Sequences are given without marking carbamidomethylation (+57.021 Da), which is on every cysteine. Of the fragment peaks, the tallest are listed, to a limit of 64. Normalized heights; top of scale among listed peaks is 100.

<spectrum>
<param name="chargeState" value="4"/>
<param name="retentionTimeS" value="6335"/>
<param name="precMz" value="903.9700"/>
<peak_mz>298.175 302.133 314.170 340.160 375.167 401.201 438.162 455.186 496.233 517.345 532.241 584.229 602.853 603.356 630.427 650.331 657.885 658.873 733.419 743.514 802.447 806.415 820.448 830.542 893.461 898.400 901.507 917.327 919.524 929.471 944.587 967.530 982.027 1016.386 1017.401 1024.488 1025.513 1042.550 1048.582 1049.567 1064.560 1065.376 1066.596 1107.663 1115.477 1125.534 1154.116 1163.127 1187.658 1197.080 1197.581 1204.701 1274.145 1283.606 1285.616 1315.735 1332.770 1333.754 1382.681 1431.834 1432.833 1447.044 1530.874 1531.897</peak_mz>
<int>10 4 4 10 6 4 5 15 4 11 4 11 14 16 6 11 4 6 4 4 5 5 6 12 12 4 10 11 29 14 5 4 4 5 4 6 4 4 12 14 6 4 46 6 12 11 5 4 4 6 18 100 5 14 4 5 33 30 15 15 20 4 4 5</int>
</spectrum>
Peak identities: 517.345 = y4 | 630.427 = y5 | 743.514 = y6 | 830.542 = y7 | 944.587 = y8 | 1107.663 = y9 | 1204.701 = y10 | 602.853 = y10(2+) | 1332.770 = y11 | 1431.834 = y12 | 1530.874 = y13 | 982.027 = y17(2+) | 1274.145 = y22(2+) | 733.419 = b6 | 820.448 = b7 | 919.524 = b8 | 1066.596 = b9 | 1187.658 = y10-NH3 | 1315.735 = y11-NH3 | 657.885 = y11-H2O(2+) | 802.447 = b7-H2O | 901.507 = b8-H2O | 1048.582 = b9-H2O | 1049.567 = b9-NH3 | 302.133 = internal SDV | 314.170 = internal DVV | 375.167 = internal PYN | 401.201 = internal SDVV | 603.356 = y10(2+) iso1 | 1432.833 = y12 iso1
Hits:
* KLVQTYSVFPN[Deamidated]QDEMSDVVVQPYNSLLTLKR, 0.55
* KLVQTYSVFPNQ[Deamidated]DEMSDVVVQPYNSLLTLKR, 0.35
Measured neutral mass: 3611.851 Da

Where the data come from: organism=Homo sapiens. Recorded for this sample: material: cultured cells; fraction: HILIC fraction 14. Proteins were digested with trypsin. Fragmentation | HCD.